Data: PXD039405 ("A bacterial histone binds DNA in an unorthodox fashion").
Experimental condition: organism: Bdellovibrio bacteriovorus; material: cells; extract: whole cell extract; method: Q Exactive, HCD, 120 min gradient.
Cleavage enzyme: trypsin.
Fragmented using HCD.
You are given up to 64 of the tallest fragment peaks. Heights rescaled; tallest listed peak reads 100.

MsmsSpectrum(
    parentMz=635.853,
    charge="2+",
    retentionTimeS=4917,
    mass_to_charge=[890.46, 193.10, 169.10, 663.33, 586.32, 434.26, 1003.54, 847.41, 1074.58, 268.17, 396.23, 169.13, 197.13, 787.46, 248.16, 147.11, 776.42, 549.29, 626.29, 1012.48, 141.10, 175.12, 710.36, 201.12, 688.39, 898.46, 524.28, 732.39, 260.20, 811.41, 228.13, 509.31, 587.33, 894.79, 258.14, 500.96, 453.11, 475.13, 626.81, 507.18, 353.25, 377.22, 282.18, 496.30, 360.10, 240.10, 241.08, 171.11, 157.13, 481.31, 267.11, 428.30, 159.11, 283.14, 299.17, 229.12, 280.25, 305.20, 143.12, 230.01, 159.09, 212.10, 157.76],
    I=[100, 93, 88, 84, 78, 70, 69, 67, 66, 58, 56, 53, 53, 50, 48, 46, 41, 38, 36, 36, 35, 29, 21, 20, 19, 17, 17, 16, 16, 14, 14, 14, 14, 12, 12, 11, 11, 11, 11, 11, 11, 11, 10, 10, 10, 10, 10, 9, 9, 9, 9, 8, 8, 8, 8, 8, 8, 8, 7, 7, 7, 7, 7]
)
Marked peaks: 141.10 (internal-PA-CO); 147.11 (y1); 169.10 (internal-PA); 169.13 (a2); 197.13 (b2); 201.12 (internal-VT); 228.13 (internal-IN); 248.16 (y2); 268.17 (b3); 282.18 (internal-PAI); 299.17 (internal-AIN); 396.23 (internal-PAIN); 434.26 (y4); 509.31 (internal-PAINI); 549.29 (y5); 586.32 (y11++); 663.33 (y6); 776.42 (y7); 890.46 (y8); 1003.54 (y9); 1074.58 (y10)
Shortlist:
1) VPAININDSVTK | 0.99
Chemical formula: C55H95N15O19 | Monoisotopic mass: 1269.6929 Da | Explained intensity: 60% | Protein match: Adenosylhomocysteinase (ahcY, Q6MNC0) | Protein's organism: Bdellovibrio bacteriovorus | Stretches of unproven order: S9-V10